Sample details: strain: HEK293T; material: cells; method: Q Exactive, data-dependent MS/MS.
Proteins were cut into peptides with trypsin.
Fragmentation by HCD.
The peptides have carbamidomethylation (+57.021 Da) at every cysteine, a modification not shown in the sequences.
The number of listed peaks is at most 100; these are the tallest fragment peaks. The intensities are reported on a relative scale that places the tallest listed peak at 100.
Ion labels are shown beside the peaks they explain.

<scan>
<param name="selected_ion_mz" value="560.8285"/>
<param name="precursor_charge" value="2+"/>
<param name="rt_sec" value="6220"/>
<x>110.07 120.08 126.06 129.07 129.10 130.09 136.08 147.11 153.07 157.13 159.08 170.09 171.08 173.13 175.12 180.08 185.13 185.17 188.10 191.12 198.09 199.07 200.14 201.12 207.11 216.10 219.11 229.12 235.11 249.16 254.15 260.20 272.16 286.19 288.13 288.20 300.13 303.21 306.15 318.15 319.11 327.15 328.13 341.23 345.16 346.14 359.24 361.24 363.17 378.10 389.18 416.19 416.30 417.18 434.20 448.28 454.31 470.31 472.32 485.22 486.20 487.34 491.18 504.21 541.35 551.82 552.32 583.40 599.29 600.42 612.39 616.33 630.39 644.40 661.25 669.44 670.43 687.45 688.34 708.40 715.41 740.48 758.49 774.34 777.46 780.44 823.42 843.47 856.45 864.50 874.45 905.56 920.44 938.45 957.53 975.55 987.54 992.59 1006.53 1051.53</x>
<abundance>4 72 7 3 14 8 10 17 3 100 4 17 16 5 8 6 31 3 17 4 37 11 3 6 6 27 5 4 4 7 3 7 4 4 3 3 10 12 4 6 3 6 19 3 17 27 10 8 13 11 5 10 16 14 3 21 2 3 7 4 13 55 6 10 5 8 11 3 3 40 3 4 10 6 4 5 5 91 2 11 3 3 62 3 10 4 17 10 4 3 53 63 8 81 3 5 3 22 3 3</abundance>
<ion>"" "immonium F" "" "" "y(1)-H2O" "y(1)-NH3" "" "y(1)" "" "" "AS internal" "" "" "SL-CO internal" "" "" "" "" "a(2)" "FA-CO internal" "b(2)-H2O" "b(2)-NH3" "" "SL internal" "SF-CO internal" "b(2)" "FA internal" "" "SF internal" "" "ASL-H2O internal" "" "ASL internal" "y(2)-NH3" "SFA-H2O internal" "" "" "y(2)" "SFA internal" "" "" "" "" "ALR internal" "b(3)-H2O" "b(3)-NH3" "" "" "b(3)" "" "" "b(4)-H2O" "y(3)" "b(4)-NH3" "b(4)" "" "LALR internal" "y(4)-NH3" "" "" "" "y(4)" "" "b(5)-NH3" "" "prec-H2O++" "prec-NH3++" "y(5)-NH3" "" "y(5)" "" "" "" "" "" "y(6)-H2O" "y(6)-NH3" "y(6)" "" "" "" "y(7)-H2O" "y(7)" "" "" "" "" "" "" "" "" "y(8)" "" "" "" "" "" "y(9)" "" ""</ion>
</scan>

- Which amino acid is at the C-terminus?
  Lysine (K)

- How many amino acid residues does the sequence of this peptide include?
  Residue count: 10.

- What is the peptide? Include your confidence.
  QSFASLALRK
Probability correct: 0.99
Another precursor seems to contribute: ALDDM(ox)ISTLK/2 at m/z 561.79, with b(2) 185.13, y(2) 260.20, y(3) 361.24, y(4) 448.28, y(6) 708.40, y(7) 823.42, y(8) 938.45, y(9) 1051.53